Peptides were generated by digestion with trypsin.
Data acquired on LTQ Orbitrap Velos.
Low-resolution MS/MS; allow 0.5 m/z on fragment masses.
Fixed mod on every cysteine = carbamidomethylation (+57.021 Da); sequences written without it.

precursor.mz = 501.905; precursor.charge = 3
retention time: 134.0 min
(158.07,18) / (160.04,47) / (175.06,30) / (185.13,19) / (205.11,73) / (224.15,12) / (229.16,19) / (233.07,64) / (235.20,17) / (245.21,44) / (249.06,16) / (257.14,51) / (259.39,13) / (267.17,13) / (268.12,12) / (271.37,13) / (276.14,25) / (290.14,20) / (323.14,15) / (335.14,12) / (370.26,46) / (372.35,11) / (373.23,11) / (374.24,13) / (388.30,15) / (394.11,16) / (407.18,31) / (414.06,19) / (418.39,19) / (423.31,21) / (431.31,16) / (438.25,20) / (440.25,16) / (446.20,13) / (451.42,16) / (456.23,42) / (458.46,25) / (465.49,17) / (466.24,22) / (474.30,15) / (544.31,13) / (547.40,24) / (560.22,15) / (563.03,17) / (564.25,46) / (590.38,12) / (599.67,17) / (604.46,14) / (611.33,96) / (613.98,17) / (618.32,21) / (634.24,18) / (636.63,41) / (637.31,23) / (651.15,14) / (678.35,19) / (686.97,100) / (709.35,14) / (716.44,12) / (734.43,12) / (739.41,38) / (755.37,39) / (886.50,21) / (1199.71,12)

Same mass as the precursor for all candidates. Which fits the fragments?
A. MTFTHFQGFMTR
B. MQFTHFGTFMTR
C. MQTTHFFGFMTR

A, peptide MTFTHFQGFMTR. Per candidate, the matched b and y ions number 12 for A, 5 for B and 7 for C.

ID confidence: 0.99
Annotated peaks:
y1-17: 158.07
y1: 175.06
a2: 205.11
b2: 233.07
y2: 276.14
y6(2+): 370.26
b6-18(2+): 374.24
y3: 407.18
b7-18(2+): 438.25
y11(3+): 458.46
y9(2+): 563.03
y5: 611.33
b5: 618.32
y10(2+): 636.63
y11(2+): 686.97
y6: 739.41
y7: 886.50